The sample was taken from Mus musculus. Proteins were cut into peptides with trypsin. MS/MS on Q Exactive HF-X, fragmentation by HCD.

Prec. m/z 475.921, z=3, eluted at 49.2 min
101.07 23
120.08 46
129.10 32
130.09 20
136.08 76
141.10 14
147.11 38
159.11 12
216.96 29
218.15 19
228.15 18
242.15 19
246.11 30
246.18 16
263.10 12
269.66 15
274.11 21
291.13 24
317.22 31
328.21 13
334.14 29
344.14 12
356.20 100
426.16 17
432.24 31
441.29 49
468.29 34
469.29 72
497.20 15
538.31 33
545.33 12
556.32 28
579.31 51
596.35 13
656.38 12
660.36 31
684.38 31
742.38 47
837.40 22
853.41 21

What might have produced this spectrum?
RAQLSQYFDAVK, probability 99%

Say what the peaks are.
101.07  imm Q
120.08  imm F
129.10  y1-H2O
130.09  y1-NH3
136.08  imm Y
147.11  y1
159.11  y3^2+
228.15  b2
242.15  QL internal
246.18  y2
263.10  FD internal
269.66  b5-H2O^2+
317.22  y3
328.21  a3
334.14  FDA internal
356.20  b3
426.16  YFD internal
432.24  y4
441.29  a4
469.29  b4
497.20  YFDA internal
538.31  b5-H2O
556.32  b5
579.31  y5
656.38  a6
684.38  b6
742.38  y6
853.41  y7-NH3

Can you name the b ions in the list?
b2, b3, b4, b5 and b6.

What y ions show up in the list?
y1, y2, y3, y4, y5 and y6.